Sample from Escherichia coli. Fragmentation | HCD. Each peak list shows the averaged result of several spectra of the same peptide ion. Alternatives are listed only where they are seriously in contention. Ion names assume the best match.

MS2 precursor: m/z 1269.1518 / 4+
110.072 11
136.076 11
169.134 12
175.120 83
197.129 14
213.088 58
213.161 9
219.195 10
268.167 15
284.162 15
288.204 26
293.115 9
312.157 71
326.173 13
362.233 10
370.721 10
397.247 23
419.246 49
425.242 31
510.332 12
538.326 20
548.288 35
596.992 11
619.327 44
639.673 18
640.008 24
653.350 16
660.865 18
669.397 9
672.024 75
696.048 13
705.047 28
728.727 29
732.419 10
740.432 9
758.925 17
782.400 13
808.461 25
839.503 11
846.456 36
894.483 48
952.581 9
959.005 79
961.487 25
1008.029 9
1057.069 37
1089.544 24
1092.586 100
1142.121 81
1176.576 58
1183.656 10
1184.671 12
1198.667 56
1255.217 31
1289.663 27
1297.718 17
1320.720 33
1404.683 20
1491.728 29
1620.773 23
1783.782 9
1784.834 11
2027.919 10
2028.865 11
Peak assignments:
175.120,y1 +R
288.204,y2 +I
419.246,y3 +M
548.288,y4 +E
619.327,y5 +A
732.419,y6 +L
846.456,y7 +N
961.487,y8 +D
1089.544,y9 +Q
1176.576,y10 +S
1289.663,y11 +L
1404.683,y12 +D
1491.728,y13 +S
1620.773,y14 +E
2027.919,y17 +DEY
362.233,b1 +[iTRAQ8plex]-G
669.397,b4 +LGH
740.432,b5 +A
370.721,b5(2+)
839.503,b6 +V
1183.656,b9 +LC[Carbamidomethyl]A
1320.720,b10 +H
660.865,b10(2+)
758.925,b12(2+) +PV
808.461,b13(2+) +V
894.483,b15(2+) +GD
959.005,b16(2+) +E
639.673,b16(3+)
672.024,b17(3+) +P
1057.069,b18(2+) +V
705.047,b18(3+)
1092.586,b19(2+) +A
728.727,b19(3+)
1142.121,b20(2+) +V
1198.667,b21(2+) +I
1255.217,b22(2+) +L
169.134,PV-CO internal
197.129,PV internal
213.088,PD internal
213.161,VL internal
268.167,PVA internal
293.115,EY internal
312.157,PDV internal
326.173,EPV internal
425.242,LPDV internal
538.326,PDVIL internal
653.350,PDVILD internal
110.072,imm(H)
136.076,imm(Y)
640.008,b16(3+) iso1
1184.671,b9 iso1
Top hit: [iTRAQ8plex]-GLGHAVLC[Carbamidomethyl]AHPVVGDEPVAVILPDVILDEYESDLSQDNLAEMIR
Conf.: 0.99
Elemental formula: C216[13C]7H358N57[15N]O72S2; Bond coverage: 31 of 43; Protein match: UTP--glucose-1-phosphate uridylyltransferase (galU, P0AEP3); Position in protein: 114-157; Taxon: Escherichia coli; Stretches of unproven order: L2-H4, L7-A9, P11-V12, G14-D15, P23-L27, D28-Y30